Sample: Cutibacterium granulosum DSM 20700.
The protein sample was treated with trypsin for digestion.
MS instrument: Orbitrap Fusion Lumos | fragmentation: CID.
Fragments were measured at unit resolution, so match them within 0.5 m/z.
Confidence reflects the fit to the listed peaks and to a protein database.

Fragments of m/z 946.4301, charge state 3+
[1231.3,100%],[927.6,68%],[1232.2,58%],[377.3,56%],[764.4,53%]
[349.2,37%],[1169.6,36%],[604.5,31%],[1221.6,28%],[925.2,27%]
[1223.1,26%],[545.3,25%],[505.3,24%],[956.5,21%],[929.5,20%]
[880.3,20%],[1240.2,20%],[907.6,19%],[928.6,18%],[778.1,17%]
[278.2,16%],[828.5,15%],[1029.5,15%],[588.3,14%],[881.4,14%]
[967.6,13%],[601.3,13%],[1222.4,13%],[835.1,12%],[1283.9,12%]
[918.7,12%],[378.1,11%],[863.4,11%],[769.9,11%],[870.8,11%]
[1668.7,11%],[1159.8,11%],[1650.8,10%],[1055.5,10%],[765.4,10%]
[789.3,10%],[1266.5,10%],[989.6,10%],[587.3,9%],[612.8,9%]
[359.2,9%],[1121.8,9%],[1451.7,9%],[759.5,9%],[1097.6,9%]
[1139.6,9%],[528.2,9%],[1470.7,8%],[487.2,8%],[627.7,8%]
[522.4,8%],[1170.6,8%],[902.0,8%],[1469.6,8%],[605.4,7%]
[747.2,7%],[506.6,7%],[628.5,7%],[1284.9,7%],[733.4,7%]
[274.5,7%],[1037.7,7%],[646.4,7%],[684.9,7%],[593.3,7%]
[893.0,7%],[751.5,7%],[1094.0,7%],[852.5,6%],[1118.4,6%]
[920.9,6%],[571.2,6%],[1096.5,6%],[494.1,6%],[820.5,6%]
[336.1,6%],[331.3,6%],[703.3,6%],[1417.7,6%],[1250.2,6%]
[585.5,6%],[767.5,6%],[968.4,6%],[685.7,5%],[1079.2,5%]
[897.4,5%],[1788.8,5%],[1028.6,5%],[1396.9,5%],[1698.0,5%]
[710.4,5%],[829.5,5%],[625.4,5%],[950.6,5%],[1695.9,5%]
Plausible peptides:
- GYGVPATSFSGGTTGEQANQYC(+57.02)VQETK 0.99
Modified residues: carbamidomethylation on C22 | Error: +2.6 ppm | Cleavages seen: 16 of 26 | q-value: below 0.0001 | Order taken from the database: G1-G3, V4-A6, G12-T13, G15-E16, Q17-A18, Q24-K27
Peak identities: 505.3 y4, 604.5 y5, 764.4 y6, 927.6 y7, 1055.5 y8, 1169.6 y9, 585.5 y9 2+, 684.9 y11 2+, 778.1 y13 2+, 828.5 y14 2+, 907.6 y16 2+, 1096.5 y20 2+, 278.2 b3, 545.3 b6, 646.4 b7, 733.4 b8, 880.3 b9, 967.6 b10, 1469.6 b16, 1668.7 b18, 835.1 b18 2+, 1037.7 b21 2+, 487.2 y4-H2O, 587.3 y5-NH3, 1451.7 b16-H2O, 1650.8 b18-H2O, 1028.6 b21-H2O 2+, 852.5 a9, 359.2 b4-H2O or y3-H2O, 377.3 y3 or b4, 1231.3 y23 2+ or b24 2+, 605.4 y5 isotope, 765.4 y6 isotope, 881.4 b9 isotope, 928.6 y7 isotope, 1170.6 y9 isotope, 1470.7 b16 isotope